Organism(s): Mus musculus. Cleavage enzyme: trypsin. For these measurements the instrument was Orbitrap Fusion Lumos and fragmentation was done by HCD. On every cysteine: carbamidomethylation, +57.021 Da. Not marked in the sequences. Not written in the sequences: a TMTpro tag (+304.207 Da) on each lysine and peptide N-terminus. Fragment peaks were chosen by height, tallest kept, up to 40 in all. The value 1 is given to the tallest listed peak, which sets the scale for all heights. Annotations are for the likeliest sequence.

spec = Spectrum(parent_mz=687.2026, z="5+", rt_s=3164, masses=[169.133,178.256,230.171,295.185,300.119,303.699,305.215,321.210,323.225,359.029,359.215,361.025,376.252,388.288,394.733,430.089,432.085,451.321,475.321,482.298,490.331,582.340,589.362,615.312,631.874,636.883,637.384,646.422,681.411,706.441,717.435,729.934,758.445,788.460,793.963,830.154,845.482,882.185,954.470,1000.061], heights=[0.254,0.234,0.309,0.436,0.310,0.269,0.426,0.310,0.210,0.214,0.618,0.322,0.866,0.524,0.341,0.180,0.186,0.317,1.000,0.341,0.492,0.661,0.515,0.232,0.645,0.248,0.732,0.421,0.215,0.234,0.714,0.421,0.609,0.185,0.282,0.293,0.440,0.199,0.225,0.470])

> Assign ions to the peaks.
300.119 (int. PSD), 305.215 (tag ion), 376.252 (b1), 451.321 (y1), 475.321 (b2), 482.298 (y6(2+)), 490.331 (int. GK), 582.340 (y8(2+)), 589.362 (b3), 631.874 (y9(2+)), 646.422 (int. GVGK), 681.411 (y10(2+)), 706.441 (y4), 729.934 (y11(2+)), 758.445 (y12(2+)), 788.460 (b5), 793.963 (y13(2+)), 830.154 (y19(3+)), 845.482 (b6), 882.185 (y21(3+)), 1000.061 (y17(2+))

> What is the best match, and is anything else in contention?
AVNQAGVGKPSDLAGPVVAETRPGTK (0.99)